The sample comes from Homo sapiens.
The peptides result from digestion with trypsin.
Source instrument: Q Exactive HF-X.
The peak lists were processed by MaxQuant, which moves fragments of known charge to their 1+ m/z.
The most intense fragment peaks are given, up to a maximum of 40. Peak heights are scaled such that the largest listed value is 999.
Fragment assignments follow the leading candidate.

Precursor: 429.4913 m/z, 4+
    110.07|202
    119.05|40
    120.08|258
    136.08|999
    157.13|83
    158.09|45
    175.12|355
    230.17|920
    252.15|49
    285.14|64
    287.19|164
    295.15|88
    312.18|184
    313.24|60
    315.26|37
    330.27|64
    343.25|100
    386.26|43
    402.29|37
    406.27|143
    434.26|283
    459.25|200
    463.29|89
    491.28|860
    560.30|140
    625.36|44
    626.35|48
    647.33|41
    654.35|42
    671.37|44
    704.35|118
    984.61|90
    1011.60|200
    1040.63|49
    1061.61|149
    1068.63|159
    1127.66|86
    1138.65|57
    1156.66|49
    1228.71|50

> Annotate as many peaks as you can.
175.12 y1 +R; 312.18 y2 +H; 459.25 y3 +F; 560.30 y4 +T; 647.33 y5 +S; 704.35 y6 +G; 1061.61 y7 +K[TMT6plex]; 287.19 b1 +[TMT6plex]-G; 434.26 b2 +F; 491.28 b3 +G; 654.35 b4 +Y; 1011.60 b5 +K[TMT6plex]; 1068.63 b6 +G; 158.09 y1-NH3; 295.15 y2-NH3; 406.27 a2; 463.29 a3; 626.35 a4; 1040.63 a6; 285.14 int FH; 110.07 imm. H; 120.08 imm. F; 136.08 imm. Y; 230.17 tag ion

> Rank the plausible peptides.
  [TMT6plex]-GFGYK[TMT6plex]GSTFHR (prob. 0.99)

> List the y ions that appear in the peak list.
y1, y2, y3, y4, y5, y6 and y7.

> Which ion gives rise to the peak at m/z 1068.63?
m/z 1068.63 is due to b6, that is, the first 6 residues (GFGYKG), charge 1+.

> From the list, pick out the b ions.
b1, b2, b3, b4, b5 and b6.

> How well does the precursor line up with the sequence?
Error +0.2 ppm vs. calculated m/z 429.4912.